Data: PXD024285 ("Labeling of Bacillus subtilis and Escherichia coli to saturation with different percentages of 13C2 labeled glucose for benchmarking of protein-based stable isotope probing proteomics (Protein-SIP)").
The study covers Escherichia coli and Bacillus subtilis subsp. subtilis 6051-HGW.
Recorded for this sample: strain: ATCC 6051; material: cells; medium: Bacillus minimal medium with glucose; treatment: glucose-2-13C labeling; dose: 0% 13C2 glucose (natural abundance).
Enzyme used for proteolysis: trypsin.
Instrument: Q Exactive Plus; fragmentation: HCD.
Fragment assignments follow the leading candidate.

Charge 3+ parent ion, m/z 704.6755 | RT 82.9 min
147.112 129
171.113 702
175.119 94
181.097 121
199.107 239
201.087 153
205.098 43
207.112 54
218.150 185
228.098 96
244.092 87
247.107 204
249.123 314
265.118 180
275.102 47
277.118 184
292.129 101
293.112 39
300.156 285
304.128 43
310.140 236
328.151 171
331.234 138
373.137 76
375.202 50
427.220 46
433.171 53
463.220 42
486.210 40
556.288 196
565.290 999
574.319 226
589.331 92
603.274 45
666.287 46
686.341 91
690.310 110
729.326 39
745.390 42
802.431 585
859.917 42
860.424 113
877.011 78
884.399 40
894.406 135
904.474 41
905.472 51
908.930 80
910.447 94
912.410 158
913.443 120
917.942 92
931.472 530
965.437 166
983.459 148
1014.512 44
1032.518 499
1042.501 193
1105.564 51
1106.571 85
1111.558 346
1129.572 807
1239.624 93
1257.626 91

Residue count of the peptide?
Number of residues: 20.

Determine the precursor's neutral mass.
(m/z − 1.00728) × 3 = 2111.005 Da.

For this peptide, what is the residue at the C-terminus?
Residue: lysine (K).

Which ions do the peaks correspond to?
y1: 147.112
b2: 171.113
int PT-18: 181.097
int PT: 199.107
int AE: 201.087
int FG: 205.098
y2: 218.150
int EN: 244.092
int EY-28: 265.118
int EY-18: 275.102
int SFG: 292.129
int EY: 293.112
b3: 300.156
int PTE-18: 310.140
int PTE: 328.151
y3: 331.234
int ENE: 373.137
int PTEV: 427.220
b4: 463.220
y10-18^2+: 556.288
y10^2+: 565.290
y5: 574.319
b6-18: 603.274
y6-17: 686.341
b7-18: 690.310
y7: 802.431
b9-18: 894.406
b9: 912.410
y8: 931.472
b10-18: 965.437
y9-18: 1014.512
y9: 1032.518
y10-18: 1111.558
y10: 1129.572
y12-18: 1239.624
y12: 1257.626

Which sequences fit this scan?
1. VAEYGTSFGAPTEVENELAK - 99%